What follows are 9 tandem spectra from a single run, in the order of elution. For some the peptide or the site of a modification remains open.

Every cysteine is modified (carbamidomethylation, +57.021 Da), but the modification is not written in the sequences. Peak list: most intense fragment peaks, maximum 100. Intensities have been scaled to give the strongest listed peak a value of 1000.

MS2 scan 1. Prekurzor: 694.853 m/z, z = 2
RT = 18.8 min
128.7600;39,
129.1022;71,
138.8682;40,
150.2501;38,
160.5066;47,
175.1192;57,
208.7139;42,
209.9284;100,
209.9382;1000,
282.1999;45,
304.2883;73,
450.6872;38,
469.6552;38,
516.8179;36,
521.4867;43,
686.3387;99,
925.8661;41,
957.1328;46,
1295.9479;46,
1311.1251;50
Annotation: none
Peptide call: not identified

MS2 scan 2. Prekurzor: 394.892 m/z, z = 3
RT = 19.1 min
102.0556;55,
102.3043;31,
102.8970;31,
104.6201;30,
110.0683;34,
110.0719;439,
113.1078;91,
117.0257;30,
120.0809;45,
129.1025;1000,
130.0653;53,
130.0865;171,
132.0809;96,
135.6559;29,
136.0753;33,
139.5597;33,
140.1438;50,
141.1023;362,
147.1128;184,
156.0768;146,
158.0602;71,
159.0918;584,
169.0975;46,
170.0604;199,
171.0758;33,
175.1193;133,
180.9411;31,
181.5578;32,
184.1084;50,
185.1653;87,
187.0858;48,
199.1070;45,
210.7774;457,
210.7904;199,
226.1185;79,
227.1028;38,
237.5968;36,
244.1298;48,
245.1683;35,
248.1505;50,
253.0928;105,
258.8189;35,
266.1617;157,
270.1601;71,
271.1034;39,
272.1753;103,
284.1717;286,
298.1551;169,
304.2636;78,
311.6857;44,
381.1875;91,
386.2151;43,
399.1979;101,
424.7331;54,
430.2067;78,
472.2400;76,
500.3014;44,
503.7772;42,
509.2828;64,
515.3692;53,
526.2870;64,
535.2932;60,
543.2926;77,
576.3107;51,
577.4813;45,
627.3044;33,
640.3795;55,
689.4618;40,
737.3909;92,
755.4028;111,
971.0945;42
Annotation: y_1-H2O 129.1025 | imm. W 159.0918 | imm. H 110.0719 | y_2 284.1717 | y_1 147.1128 | y_1-NH3 130.0865 | y_2-H2O 266.1617 | y_6 755.4028 | a_2 272.1753 | y_3 399.1979 | y_6-H2O 737.3909 | y_3-H2O 381.1875 | WKD internal 430.2067 | b_4 543.2926 | DLKD internal 472.2400 | y_8-H2O(2+) 526.2870 | y_4-H2O 509.2828 | y_8(2+) 535.2932 | y_5 640.3795 | y_5-H2O(2+) 311.6857
Peptide call: IWKDLKDHK
ID confidence: 0.98
Share of listed intensity explained: 50%
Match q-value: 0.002

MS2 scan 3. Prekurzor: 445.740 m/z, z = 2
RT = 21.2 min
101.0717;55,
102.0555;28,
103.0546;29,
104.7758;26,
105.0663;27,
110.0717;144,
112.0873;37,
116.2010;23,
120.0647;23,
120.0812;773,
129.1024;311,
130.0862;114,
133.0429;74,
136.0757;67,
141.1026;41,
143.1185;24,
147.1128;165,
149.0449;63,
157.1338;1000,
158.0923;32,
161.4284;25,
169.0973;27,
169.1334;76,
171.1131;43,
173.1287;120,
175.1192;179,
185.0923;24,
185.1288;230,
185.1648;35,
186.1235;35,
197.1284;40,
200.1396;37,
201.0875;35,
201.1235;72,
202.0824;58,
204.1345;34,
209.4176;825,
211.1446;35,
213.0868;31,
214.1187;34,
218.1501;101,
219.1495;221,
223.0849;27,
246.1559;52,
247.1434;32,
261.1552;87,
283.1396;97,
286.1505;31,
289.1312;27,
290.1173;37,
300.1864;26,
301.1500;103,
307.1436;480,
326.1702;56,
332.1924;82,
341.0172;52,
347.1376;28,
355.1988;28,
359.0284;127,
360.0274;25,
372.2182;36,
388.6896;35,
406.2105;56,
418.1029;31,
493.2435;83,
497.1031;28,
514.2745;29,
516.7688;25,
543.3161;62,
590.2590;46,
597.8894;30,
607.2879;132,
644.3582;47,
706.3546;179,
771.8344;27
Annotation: a_2 157.1338 | y_2 307.1436 | y_1-H2O 129.1024 | b_2 185.1288 | y_6 706.3546 | y_1 147.1128 | y_5 607.2879 | y_1-NH3 130.0862 | VNS internal 301.1500 | VNS-H2O internal 283.1396 | y_4 493.2435 | imm. C(cam) 133.0429 | y_3 406.2105 | y_5-NH3 590.2590 | y_2-NH3 290.1173 | SVC internal 347.1376 | y_2-H2O 289.1312
Peptide call: AIVNSVCK
ID confidence: 0.95
Share of listed intensity explained: 42%
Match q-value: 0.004

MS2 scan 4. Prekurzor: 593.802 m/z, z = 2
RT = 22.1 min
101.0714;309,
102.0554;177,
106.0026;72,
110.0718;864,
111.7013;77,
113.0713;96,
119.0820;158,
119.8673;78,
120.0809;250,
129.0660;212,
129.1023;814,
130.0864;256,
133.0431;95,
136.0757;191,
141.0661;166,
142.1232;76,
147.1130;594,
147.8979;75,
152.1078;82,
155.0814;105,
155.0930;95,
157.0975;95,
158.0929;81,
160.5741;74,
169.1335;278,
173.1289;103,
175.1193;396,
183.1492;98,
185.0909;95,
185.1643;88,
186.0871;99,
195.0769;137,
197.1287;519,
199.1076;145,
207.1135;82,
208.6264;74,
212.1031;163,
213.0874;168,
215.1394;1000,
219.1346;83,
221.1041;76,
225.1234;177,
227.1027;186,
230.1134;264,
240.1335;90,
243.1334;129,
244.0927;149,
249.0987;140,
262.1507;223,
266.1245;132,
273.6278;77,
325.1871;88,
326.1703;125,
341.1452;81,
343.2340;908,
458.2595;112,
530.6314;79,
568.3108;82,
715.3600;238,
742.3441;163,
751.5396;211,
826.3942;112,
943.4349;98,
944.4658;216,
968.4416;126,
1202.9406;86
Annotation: a_2 215.1394 | y_3 343.2340 | y_1-H2O 129.1023 | y_1 147.1130 | imm. Q 101.0714 | y_1-NH3 130.0864 | y_6 715.3600 | y_8 944.4658 | b_2-H2O 225.1234 | a_1 102.0554 | b_2 243.1334 | b_3-H2O 326.1703 | y_7-NH3 826.3942 | y_4 458.2595 | y_5-H2O 568.3108 | QDP internal 341.1452
Peptide call: ELTQEQDPVK
ID confidence: 0.90
Share of listed intensity explained: 41%
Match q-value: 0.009
Protein: Uncharacterized protein (BOX15_Mlig017698g1, A0A267GMD2)

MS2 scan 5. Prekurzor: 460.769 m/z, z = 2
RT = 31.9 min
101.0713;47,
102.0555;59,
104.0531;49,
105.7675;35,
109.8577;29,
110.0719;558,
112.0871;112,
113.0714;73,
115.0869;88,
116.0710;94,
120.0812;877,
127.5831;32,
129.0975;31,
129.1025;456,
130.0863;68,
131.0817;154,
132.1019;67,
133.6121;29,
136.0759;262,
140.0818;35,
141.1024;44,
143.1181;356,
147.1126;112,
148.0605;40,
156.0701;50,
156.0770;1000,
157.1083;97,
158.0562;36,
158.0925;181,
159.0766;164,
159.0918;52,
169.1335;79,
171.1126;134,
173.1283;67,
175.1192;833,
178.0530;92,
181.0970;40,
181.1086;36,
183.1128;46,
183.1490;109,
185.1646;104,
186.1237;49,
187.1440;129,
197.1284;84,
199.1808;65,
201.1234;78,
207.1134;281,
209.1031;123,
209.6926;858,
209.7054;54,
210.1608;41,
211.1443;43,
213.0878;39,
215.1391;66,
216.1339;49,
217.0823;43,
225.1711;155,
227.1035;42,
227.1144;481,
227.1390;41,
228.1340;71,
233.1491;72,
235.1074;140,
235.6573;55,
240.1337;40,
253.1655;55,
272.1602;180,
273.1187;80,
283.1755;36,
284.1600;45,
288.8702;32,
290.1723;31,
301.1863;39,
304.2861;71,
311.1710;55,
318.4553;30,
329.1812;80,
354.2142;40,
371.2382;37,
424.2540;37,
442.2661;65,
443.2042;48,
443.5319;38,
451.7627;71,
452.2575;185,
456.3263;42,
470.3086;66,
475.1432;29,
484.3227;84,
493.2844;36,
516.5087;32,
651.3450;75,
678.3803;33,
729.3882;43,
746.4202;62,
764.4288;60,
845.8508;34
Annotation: imm. F 120.0812 | y_1 175.1192 | parent-NH3(2+) 452.2575 | y_1-NH3 158.0925 | imm. R-NH3 112.0871 | y_1-H2O 157.1083 | b_4 484.3227 | y_2-NH3 273.1187 | y_5 651.3450 | parent-H2O(2+) 451.7627 | b_6 746.4202 | y_6 764.4288 | b_2-NH3 253.1655 | b_6-NH3 729.3882 | a_4 456.3263 | b_3-NH3 354.2142 | b_3 371.2382
Peptide call: RLTLFDR
ID confidence: 0.75

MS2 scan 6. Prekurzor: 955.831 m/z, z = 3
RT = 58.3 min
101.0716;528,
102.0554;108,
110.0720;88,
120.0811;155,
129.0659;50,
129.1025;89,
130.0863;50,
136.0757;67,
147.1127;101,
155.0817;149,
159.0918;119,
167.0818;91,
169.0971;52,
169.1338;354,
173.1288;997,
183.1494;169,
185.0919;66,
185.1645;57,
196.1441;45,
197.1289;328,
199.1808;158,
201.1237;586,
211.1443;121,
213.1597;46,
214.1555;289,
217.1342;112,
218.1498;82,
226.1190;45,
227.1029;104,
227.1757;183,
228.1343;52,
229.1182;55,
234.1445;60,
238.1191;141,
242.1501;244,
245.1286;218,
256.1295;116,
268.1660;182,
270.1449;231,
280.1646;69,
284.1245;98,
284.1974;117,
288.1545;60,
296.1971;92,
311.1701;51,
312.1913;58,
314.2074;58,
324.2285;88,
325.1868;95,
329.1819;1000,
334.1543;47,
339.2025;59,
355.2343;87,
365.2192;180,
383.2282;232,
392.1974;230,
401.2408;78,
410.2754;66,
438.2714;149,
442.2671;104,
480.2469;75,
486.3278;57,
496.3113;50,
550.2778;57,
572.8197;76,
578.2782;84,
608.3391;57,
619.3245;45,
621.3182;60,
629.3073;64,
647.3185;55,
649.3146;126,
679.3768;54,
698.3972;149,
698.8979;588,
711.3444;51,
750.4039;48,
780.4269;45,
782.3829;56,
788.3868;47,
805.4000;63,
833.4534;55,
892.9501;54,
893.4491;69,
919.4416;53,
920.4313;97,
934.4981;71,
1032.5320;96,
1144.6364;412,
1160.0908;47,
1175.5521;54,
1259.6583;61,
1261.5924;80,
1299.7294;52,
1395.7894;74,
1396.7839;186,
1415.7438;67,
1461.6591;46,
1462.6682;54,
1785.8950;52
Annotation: none
Peptide call: no reliable match

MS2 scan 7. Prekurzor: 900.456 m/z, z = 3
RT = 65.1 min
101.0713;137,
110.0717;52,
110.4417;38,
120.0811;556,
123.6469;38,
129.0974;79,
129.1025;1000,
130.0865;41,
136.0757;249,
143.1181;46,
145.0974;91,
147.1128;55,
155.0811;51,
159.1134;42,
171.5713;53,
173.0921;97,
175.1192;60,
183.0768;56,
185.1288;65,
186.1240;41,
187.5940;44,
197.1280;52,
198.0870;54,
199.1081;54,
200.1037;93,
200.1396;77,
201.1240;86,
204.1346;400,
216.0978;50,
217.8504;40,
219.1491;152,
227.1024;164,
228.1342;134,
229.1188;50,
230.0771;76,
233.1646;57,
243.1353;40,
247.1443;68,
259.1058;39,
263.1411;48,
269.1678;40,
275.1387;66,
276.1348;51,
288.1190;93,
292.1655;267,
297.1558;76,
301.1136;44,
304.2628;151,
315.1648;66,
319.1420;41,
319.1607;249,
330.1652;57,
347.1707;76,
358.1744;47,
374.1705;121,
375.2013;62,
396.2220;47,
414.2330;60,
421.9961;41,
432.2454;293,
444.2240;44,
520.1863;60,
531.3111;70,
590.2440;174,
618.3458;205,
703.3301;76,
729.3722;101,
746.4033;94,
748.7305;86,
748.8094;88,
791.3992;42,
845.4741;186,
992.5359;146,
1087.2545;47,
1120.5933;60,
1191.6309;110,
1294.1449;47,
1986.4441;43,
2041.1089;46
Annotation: y_1-H2O 129.1025 | imm. F 120.0811 | y_2 204.1346 | y_4 432.2454 | b_2 292.1655 | imm. Y 136.0757 | y_3 319.1607 | y_6 618.3458 | y_8 845.4741 | PEFTD internal 590.2440 | y_9 992.5359 | imm. Q 101.0713 | PEF internal 374.1705 | y_11 1191.6309 | y_7-NH3 729.3722 | y_7 746.4033 | TAD internal 288.1190 | AQF internal 347.1707 | VQS-H2O internal 297.1558 | PEFTDI internal 703.3301 | y_5 531.3111 | b_2-NH3 275.1387 | VQS internal 315.1648 | QFV internal 375.2013 | y_4-H2O 414.2330 | y_10 1120.5933 | TDI internal 330.1652 | y_1 147.1128 | ADN internal 301.1136 | y_2-H2O 186.1240 | y_1-NH3 130.0865
Peptide call: YKPEFTDITADNLAQFVQSVLDGK
ID confidence: 0.99
Share of listed intensity explained: 63%
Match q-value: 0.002

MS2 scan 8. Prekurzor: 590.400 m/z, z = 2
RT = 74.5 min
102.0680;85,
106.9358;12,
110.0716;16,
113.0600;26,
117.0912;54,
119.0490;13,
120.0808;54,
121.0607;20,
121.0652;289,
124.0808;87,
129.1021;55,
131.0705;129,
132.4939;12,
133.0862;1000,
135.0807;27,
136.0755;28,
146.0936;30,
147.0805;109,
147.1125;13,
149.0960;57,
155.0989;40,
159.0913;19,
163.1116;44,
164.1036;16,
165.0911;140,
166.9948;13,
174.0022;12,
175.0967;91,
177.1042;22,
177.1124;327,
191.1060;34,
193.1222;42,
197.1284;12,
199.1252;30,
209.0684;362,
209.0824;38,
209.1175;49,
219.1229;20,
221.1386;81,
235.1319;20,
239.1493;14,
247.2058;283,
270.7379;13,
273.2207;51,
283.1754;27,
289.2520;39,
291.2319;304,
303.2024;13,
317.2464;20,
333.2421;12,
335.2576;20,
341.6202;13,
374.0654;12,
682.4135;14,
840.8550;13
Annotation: none
Peptide call: unassigned

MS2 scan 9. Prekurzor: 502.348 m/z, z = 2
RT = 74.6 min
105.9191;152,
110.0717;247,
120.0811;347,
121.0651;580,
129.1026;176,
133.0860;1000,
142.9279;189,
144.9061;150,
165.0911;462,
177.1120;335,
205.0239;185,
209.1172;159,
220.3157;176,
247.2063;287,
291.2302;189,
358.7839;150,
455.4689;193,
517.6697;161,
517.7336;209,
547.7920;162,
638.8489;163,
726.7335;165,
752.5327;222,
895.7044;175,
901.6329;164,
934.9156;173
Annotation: none
Peptide call: no peptide assigned

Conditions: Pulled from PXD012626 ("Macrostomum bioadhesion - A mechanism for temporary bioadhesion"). Source organism: Macrostomum lignano. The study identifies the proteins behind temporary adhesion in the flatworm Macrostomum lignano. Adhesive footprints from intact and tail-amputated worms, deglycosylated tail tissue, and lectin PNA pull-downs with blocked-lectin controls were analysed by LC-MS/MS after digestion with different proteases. Recorded for this sample: strain: DV1. Protein digestion was performed with trypsin. Spectra from Q Exactive, fragmentation method HCD.